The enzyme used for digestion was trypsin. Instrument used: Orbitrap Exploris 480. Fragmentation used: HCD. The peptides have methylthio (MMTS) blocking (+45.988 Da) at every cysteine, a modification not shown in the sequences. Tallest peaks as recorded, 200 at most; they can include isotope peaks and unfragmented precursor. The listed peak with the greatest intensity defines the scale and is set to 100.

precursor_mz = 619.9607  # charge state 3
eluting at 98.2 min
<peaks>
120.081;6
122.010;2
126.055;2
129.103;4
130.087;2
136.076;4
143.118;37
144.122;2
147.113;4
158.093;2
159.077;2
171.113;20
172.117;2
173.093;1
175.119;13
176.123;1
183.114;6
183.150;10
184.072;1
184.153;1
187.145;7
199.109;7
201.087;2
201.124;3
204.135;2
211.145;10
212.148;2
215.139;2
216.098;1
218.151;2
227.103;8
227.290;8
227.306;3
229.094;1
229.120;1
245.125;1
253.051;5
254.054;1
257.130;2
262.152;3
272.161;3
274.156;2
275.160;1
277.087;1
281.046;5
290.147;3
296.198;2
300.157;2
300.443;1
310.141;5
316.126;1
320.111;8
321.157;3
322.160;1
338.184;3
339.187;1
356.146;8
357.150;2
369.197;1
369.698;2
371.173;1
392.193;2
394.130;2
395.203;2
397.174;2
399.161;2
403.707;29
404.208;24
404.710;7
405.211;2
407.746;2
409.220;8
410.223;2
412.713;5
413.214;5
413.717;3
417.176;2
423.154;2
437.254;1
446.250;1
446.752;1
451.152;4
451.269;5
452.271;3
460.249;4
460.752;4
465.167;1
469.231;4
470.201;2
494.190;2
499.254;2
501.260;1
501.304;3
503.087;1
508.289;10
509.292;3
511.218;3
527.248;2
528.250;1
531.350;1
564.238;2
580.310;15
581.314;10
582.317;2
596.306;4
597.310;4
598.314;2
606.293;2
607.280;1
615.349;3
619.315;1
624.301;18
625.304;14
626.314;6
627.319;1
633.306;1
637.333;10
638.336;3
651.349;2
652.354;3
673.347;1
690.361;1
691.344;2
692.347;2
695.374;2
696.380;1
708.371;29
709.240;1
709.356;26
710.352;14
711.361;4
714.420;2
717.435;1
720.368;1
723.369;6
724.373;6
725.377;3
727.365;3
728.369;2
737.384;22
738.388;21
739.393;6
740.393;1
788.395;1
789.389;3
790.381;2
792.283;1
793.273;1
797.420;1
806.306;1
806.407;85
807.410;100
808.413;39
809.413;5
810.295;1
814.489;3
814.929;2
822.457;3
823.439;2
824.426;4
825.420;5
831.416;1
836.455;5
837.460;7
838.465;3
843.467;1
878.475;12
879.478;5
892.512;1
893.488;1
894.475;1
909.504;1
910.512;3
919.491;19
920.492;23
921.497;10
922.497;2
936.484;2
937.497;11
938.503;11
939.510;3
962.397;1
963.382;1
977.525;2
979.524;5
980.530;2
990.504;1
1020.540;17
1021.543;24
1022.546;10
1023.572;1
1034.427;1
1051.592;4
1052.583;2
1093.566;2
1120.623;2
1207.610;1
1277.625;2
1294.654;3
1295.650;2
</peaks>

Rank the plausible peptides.
AVCMISNNTAVAEVFSR
Chance of being right: 99%
Lower-ranked matches: none found

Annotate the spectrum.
{"175.119": "y1", "262.152": "y2", "409.220": "y3", "508.289": "y4", "637.333": "y5", "708.371": "y6", "878.475": "y8", "979.524": "y9", "1093.566": "y10", "1207.610": "y11", "1294.654": "y12", "171.113": "b2", "320.111": "b3", "451.152": "b4", "564.238": "b5", "158.093": "y1-NH3", "245.125": "y2-NH3", "392.193": "y3-NH3", "690.361": "y6-H2O", "691.344": "y6-NH3", "1277.625": "y12-NH3", "962.397": "b9-H2O", "963.382": "b9-NH3", "143.118": "a2", "423.154": "a4", "272.161": "internal-TAV", "300.157": "internal-VAE", "316.126": "internal-SNN", "394.130": "internal-CMI", "417.176": "internal-SNNT", "120.081": "F immonium", "144.122": "a2 13C", "172.117": "b2 13C", "176.123": "y1 13C", "410.223": "y3 13C", "509.292": "y4 13C", "638.336": "y5 13C", "692.347": "y6-NH3 13C", "879.478": "y8 13C", "980.530": "y9 13C", "1295.650": "y12 13C"}

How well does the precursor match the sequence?
The mass error is +1.1 ppm, as the calculated m/z is 619.9600.

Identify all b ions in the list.
b2, b3, b4 and b5.

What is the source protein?
Tubulin alpha-5 chain (TUBA5, B9DHQ0), residues 374 to 390; number of other genes with the same peptide: 2.